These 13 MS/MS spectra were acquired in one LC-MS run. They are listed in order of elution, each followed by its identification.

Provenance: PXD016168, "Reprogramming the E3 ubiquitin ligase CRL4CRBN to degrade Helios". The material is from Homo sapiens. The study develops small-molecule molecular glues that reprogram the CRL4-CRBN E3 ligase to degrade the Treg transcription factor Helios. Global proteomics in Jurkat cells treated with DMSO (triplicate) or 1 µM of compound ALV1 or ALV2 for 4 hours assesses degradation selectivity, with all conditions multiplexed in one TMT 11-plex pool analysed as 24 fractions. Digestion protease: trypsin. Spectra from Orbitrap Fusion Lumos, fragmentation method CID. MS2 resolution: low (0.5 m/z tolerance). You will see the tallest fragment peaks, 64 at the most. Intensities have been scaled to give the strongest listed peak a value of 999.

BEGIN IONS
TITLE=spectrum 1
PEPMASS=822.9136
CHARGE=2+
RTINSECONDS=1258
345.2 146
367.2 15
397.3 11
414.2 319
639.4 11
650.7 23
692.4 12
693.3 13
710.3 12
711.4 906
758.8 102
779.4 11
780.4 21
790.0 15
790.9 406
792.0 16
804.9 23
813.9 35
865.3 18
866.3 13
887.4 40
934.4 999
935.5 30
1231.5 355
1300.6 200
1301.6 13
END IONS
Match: [TMT6plex]-DPGPDPGPGPDPAAR (very likely)
Explained intensity: 81% | Bonds covered: 4 of 14 | Measured neutral mass: 1643.813 Da
Matched peaks: 345.2 (b1) | 414.2 (y4 or a2) | 650.7 (y14 2+) | 693.3 (b5-H2O) | 711.4 (b5) | 813.9 (precursor-H2O 2+) | 865.3 (b7) | 934.4 (y10) | 935.5 (y10 isotope) | 1231.5 (b11) | 1300.6 (y14) | 1301.6 (y14 isotope)

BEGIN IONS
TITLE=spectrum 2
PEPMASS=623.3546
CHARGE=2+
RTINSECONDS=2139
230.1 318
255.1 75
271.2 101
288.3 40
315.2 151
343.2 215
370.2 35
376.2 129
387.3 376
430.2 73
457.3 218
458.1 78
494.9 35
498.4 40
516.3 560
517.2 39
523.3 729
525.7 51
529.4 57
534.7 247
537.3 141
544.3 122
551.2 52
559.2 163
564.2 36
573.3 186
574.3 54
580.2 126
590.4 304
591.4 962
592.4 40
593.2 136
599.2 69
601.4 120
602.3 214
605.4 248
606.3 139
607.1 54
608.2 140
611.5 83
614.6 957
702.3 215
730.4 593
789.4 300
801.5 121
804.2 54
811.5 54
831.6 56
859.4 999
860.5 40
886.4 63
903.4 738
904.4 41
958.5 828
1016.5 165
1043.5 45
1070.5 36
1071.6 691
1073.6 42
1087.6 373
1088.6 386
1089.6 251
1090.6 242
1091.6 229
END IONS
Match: [TMT6plex]-INSGEEVLR (near certain)
Explained intensity: 54% | Bonds covered: 8 of 8 | Measured neutral mass: 1244.695 Da
Matched peaks: 271.2 (y2-NH3) | 288.3 (y2) | 315.2 (a1) | 343.2 (b1) | 370.2 (y3-NH3) | 387.3 (y3) | 457.3 (b2) | 458.1 (b2 isotope) | 498.4 (y4-H2O) | 516.3 (y4) | 517.2 (y4 isotope) | 544.3 (b3) | 573.3 (a4) | 601.4 (b4) | 614.6 (precursor-H2O 2+) | 702.3 (y6) | 730.4 (b5) | 789.4 (y7) | 859.4 (b6) | 860.5 (b6 isotope) | 886.4 (y8-NH3) | 903.4 (y8) | 904.4 (y8 isotope) | 958.5 (b7) | 1043.5 (a8) | 1071.6 (b8)

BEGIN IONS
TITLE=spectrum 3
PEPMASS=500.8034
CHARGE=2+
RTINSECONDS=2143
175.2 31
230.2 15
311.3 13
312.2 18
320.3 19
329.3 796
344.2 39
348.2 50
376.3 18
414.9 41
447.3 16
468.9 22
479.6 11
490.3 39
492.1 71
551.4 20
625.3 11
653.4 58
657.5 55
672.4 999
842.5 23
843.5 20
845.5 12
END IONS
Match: [TMT6plex]-TLLDPGR (very likely)
Explained intensity: 82% | Bonds covered: 2 of 6 | Measured neutral mass: 999.592 Da
Matched peaks: 175.2 (y1) | 329.3 (y3) | 492.1 (precursor-H2O 2+) | 653.4 (y6-NH3) | 672.4 (b4)

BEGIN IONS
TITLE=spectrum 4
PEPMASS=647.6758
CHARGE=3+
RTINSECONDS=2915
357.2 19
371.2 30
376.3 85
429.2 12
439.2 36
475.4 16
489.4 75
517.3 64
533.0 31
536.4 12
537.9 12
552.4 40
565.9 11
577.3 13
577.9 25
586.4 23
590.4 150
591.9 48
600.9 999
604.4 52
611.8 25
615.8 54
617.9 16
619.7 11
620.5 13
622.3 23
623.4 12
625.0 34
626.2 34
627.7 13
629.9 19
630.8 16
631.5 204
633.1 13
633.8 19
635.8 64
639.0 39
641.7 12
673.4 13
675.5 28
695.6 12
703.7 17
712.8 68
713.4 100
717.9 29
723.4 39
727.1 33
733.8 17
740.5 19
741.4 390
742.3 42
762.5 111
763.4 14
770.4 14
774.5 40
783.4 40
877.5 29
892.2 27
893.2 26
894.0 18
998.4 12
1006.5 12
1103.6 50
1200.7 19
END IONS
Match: [TMT6plex]-GTESHPPEDSWLK[TMT6plex] (near certain)
Explained intensity: 65% | Bonds covered: 9 of 12 | Measured neutral mass: 1940.006 Da
Matched peaks: 376.3 (y1) | 517.3 (b3) | 533.0 (b8 2+) | 586.4 (b4-H2O) | 590.4 (b9 2+) | 591.9 (y8-H2O 2+) | 600.9 (y8 2+) | 604.4 (b4) | 625.0 (b10-H2O 2+) | 675.5 (y3) | 717.9 (b11-H2O 2+) | 723.4 (b5-H2O) | 727.1 (b11 2+) | 741.4 (b5) | 742.3 (b5 isotope) | 762.5 (y4) | 763.4 (y4 isotope) | 774.5 (b12-H2O 2+) | 783.4 (b12 2+) | 877.5 (y5) | 1103.6 (y7) | 1200.7 (y8)

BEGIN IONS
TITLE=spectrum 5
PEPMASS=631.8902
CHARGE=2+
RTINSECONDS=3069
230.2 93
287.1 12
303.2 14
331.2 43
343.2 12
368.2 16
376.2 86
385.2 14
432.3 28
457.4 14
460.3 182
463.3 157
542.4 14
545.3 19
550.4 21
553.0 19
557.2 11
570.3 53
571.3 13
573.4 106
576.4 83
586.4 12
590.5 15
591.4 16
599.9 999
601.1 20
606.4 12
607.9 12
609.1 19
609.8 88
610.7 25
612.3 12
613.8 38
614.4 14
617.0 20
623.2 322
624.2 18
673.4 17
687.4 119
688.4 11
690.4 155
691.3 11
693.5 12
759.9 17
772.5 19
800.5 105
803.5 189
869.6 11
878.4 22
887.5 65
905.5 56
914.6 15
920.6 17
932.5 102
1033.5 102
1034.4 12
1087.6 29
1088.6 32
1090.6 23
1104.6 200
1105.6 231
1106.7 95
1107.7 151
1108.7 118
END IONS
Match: [TMT6plex]-TELNLSK[TMT6plex] (near certain)
Explained intensity: 38% | Bonds covered: 6 of 6 | Measured neutral mass: 1261.766 Da
Matched peaks: 331.2 (b1) | 376.2 (y1) | 432.3 (a2) | 460.3 (b2) | 463.3 (y2) | 573.4 (b3) | 576.4 (y3) | 623.2 (precursor-H2O 2+) | 687.4 (b4) | 688.4 (b4 isotope) | 690.4 (y4) | 691.3 (y4 isotope) | 800.5 (b5) | 803.5 (y5) | 887.5 (b6) | 932.5 (y6)

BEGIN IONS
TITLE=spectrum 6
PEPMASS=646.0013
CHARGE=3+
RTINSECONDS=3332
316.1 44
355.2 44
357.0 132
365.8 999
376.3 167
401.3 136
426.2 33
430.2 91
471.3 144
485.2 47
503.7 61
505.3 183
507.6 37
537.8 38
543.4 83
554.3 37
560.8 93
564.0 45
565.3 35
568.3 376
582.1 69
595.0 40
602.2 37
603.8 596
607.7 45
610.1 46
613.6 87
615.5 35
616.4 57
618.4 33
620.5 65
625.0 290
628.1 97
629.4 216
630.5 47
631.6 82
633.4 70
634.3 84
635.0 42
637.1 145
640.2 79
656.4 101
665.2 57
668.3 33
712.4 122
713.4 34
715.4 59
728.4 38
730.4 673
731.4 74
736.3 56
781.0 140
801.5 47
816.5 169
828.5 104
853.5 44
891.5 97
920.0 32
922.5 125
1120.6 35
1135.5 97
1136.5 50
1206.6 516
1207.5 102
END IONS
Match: [TMT6plex]-QLPC[Carbamidomethyl]YDEAPQEK[TMT6plex] (near certain)
Explained intensity: 60% | Bonds covered: 9 of 11 | Measured neutral mass: 1934.982 Da
Matched peaks: 365.8 (y4 2+) | 376.3 (y1) | 401.3 (y5 2+) | 471.3 (b2) | 503.7 (b6 2+) | 505.3 (y2) | 568.3 (b3 or b7 2+) | 603.8 (b8 2+) | 616.4 (y3-NH3) | 633.4 (y3) | 712.4 (y4-H2O) | 728.4 (b4) | 730.4 (y4) | 731.4 (y4 isotope) | 781.0 (b11 2+ or y11-H2O 2+) | 801.5 (y5) | 891.5 (b5) | 1135.5 (b7) | 1136.5 (b7 isotope) | 1206.6 (b8) | 1207.5 (b8 isotope)

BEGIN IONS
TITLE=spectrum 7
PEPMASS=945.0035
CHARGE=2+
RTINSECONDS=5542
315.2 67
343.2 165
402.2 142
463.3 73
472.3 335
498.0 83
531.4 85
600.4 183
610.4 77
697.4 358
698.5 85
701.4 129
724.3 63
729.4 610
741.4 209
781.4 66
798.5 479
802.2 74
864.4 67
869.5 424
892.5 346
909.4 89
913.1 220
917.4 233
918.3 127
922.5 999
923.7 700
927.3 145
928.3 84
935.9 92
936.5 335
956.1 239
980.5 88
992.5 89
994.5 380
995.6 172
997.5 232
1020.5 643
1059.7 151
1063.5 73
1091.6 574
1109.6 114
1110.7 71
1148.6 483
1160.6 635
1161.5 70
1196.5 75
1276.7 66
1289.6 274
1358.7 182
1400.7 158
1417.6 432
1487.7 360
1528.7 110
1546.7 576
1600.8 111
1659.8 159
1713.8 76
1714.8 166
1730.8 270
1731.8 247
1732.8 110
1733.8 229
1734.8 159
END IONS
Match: [TMT6plex]-IEQEYQAGPLELNR (near certain)
Explained intensity: 58% | Bonds covered: 12 of 13 | Measured neutral mass: 1887.992 Da
Matched peaks: 315.2 (a1) | 343.2 (b1) | 402.2 (y3) | 472.3 (b2) | 531.4 (y4) | 600.4 (b3) | 701.4 (a4) | 724.3 (y6-NH3) | 729.4 (b4) | 741.4 (y6) | 781.4 (y7-NH3) | 798.5 (y7) | 864.4 (a5) | 869.5 (y8) | 892.5 (b5) | 935.9 (precursor-H2O 2+) | 980.5 (y9-NH3) | 992.5 (a6) | 997.5 (y9) | 1020.5 (b6) | 1063.5 (a7) | 1091.6 (b7) | 1148.6 (b8) | 1160.6 (y10) | 1161.5 (y10 isotope) | 1289.6 (y11) | 1358.7 (b10) | 1400.7 (y12-NH3) | 1417.6 (y12) | 1487.7 (b11) | 1528.7 (y13-H2O) | 1546.7 (y13) | 1600.8 (b12) | 1714.8 (b13)

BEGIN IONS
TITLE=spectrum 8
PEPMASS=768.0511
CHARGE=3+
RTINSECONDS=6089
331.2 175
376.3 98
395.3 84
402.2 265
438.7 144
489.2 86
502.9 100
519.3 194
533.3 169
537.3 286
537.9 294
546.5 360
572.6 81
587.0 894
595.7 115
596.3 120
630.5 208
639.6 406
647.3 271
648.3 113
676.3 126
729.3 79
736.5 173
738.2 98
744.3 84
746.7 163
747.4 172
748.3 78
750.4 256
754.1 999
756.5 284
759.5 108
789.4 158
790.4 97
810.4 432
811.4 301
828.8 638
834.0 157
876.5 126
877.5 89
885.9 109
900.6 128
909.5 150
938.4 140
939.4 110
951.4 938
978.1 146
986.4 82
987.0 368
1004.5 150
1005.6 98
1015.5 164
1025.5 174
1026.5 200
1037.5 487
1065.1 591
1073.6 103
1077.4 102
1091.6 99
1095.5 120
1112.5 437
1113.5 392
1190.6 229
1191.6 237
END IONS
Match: [TMT6plex]-LEGM[Oxidation]LSQSVSSQYNMAGVR (near certain)
Explained intensity: 44% | Bonds covered: 12 of 18 | Measured neutral mass: 2301.131 Da
Matched peaks: 331.2 (y3) | 402.2 (y4) | 533.3 (y5) | 587.0 (b9-H2O 2+) | 639.6 (b10 2+) | 647.3 (y6) | 648.3 (y6 isotope) | 676.3 (b4) | 789.4 (b5) | 790.4 (b5 isotope) | 810.4 (y7) | 828.8 (b13 2+) | 876.5 (b6 or b14-H2O 2+) | 885.9 (b14 2+) | 938.4 (y8) | 951.4 (b15 2+) | 1004.5 (b7) | 1005.6 (b7 isotope) | 1025.5 (y9) | 1073.6 (b8-H2O) | 1091.6 (b8) | 1095.5 (y10-NH3) | 1112.5 (y10) | 1190.6 (b9)

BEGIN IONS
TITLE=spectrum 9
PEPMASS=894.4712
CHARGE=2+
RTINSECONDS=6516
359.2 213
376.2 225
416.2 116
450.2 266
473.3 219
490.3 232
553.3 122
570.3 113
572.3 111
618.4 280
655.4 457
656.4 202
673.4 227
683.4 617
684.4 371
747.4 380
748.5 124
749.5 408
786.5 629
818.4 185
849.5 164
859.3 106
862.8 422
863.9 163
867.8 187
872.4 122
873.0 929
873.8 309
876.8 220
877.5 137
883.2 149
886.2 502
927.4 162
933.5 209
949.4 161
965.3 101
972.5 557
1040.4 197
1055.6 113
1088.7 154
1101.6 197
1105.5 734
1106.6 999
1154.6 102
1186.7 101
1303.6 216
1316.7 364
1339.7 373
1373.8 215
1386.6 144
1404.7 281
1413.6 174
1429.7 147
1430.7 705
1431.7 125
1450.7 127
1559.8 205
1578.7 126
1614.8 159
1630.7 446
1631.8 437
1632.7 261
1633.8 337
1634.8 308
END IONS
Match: [TMT6plex]-EGGPLPNC[Carbamidomethyl]FTTPLR (very likely)
Explained intensity: 17% | Bonds covered: 5 of 13 | Measured neutral mass: 1786.928 Da
Matched peaks: 359.2 (b1) | 416.2 (b2) | 473.3 (b3) | 553.3 (y9 2+ or b4-NH3) | 570.3 (b4) | 655.4 (a5) | 683.4 (b5) | 877.5 (b7-NH3 or y7-NH3) | 1105.5 (y9) | 1386.6 (b11-NH3) | 1429.7 (y13)

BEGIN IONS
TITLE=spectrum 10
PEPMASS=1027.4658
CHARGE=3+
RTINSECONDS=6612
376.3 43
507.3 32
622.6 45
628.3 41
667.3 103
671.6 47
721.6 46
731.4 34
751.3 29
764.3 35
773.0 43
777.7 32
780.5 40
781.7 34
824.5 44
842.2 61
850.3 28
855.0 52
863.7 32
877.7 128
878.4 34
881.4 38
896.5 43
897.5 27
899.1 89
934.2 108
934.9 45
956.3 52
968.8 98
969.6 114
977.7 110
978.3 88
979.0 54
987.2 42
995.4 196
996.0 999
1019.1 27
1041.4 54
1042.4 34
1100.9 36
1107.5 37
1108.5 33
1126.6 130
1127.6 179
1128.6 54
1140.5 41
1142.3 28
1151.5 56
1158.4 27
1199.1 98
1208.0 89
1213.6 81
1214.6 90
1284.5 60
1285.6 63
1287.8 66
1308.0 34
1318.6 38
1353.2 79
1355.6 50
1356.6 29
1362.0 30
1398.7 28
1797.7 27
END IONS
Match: [TMT6plex]-HFNPVC[Carbamidomethyl]GSDMSTYANEC[Carbamidomethyl]TLC[Carbamidomethyl]MK[TMT6plex] (near certain)
Explained intensity: 16% | Bonds covered: 10 of 21 | Measured neutral mass: 3079.376 Da
Matched peaks: 376.3 (y1) | 507.3 (y2) | 628.3 (b3) | 667.3 (y3) | 731.4 (b11 2+) | 780.5 (y4) | 824.5 (b5) | 881.4 (y5) | 899.1 (b14 2+) | 1208.0 (b19 2+) | 1284.5 (y8) | 1353.2 (b21 2+) | 1355.6 (y9)

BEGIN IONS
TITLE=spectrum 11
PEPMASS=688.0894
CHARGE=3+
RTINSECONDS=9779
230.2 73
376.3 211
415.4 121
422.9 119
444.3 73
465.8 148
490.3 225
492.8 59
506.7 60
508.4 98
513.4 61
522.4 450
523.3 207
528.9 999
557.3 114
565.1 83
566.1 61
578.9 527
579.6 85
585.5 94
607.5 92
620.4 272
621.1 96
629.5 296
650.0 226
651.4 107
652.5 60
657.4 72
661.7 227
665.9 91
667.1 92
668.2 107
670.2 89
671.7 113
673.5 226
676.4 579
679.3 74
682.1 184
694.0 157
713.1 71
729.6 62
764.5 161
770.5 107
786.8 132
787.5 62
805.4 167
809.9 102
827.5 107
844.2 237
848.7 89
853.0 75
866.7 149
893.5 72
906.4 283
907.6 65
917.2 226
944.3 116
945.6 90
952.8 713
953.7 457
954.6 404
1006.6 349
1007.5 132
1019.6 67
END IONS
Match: [TMT6plex]-K[TMT6plex]IETLLTEWNK[TMT6plex] (near certain)
Explained intensity: 34% | Bonds covered: 8 of 10 | Measured neutral mass: 2061.246 Da
Matched peaks: 376.3 (y1) | 415.4 (b3 2+) | 465.8 (b4 2+) | 490.3 (y2) | 513.4 (b5-H2O 2+) | 522.4 (b5 2+) | 578.9 (b6 2+) | 620.4 (b7-H2O 2+) | 629.5 (b7 2+) | 676.4 (y3) | 694.0 (b8 2+) | 729.6 (y10-H2O 2+) | 805.4 (y4) | 844.2 (b10 2+) | 906.4 (y5) | 907.6 (y5 isotope) | 1019.6 (y6)

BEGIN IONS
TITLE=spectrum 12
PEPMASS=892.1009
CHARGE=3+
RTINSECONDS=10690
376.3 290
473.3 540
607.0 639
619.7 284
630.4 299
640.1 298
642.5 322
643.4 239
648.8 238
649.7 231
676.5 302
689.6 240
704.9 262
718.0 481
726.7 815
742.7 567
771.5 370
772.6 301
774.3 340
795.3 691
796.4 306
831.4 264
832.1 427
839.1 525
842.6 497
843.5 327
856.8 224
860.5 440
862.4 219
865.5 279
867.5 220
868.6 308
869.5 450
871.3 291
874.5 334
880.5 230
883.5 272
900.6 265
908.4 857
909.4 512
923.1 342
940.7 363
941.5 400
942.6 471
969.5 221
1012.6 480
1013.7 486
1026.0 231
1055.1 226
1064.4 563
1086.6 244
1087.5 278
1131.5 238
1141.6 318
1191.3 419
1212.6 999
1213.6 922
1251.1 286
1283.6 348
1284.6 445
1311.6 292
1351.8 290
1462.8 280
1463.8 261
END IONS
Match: [TMT6plex]-DSTFDLPADSIAPFHIC[Carbamidomethyl]YYGR (very likely)
Explained intensity: 28% | Bonds covered: 6 of 20 | Measured neutral mass: 2673.281 Da
Matched peaks: 640.1 (b10 2+) | 642.5 (y10 2+) | 795.3 (b5) | 796.4 (b5 isotope) | 831.4 (y6) | 880.5 (a6) | 908.4 (b6) | 909.4 (b6 isotope) | 940.7 (y16 2+) | 1131.5 (b18-H2O 2+) | 1212.6 (y9) | 1213.6 (y9 isotope) | 1283.6 (y10) | 1462.8 (b12) | 1463.8 (b12 isotope)

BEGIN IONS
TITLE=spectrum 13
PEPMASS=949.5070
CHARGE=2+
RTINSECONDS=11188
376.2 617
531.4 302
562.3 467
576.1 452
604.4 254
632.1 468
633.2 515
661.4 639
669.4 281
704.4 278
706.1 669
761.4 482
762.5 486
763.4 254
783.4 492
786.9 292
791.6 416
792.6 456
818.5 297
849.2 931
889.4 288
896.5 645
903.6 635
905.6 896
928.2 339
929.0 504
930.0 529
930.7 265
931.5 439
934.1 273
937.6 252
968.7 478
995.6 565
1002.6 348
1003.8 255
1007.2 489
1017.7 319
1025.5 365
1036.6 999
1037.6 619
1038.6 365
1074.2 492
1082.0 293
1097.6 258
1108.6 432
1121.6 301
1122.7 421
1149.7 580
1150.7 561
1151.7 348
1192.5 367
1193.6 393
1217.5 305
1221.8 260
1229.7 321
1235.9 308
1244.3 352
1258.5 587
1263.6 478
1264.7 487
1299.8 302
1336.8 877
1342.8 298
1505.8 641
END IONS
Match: [TMT6plex]-YYLNLVLIDEEER (near certain)
Explained intensity: 24% | Bonds covered: 9 of 12 | Measured neutral mass: 1896.999 Da
Matched peaks: 562.3 (y4) | 669.4 (b3) | 783.4 (b4) | 896.5 (b5) | 903.6 (y7) | 995.6 (b6) | 1002.6 (y8) | 1003.8 (y8 isotope) | 1097.6 (y9-H2O) | 1108.6 (b7) | 1221.8 (b8) | 1229.7 (y10) | 1336.8 (b9) | 1342.8 (y11) | 1505.8 (y12)